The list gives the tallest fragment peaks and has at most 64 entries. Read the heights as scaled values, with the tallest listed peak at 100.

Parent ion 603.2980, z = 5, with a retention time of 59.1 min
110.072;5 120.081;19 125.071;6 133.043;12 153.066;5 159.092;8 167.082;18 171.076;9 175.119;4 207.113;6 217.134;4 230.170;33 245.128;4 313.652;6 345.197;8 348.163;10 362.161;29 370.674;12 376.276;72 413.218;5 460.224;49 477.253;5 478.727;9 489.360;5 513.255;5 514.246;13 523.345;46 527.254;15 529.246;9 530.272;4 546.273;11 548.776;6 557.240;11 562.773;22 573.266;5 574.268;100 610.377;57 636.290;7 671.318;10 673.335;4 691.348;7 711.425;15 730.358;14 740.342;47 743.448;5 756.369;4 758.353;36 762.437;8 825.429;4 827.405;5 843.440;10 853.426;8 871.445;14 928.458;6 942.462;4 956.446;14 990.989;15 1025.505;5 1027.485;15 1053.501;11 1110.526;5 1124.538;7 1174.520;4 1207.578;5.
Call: [+229.1629]-DDNPSLPPFERPEAEAM[+15.9949]C[+57.0215]TSFK[+229.1629] (0.90)
Calculated monoisotopic mass: 3011.4411 Da
Error: +4.2 ppm
Matched intensity: 63%
Backbone bonds with an ion: 10 of 21
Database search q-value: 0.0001
From protein: Albumin (Alb, P07724)
Residues: 131-152
Peaks accounted for: {"376.28": "y1", "523.35": "y2", "610.38": "y3", "711.43": "y4", "345.20": "b1", "460.22": "b2", "574.27": "b3", "671.32": "b4", "758.35": "b5", "871.45": "b6", "827.41": "y12-18(2+)", "557.24": "b3-17", "740.34": "b5-18", "853.43": "b6-18", "546.27": "a3", "730.36": "a5", "843.44": "a6", "217.13": "int PF-28", "245.13": "int PF", "530.27": "int PFER", "756.37": "int PFERPE", "120.08": "imm F", "133.04": "imm C(cam)", "230.17": "tag ion"}

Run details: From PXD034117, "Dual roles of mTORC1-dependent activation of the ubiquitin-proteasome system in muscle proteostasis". Sampled organism(s): Mus musculus. Sample conditions: material: skeletal muscle. Enzymatic digestion was performed using trypsin. Acquisition was done on Q Exactive HF.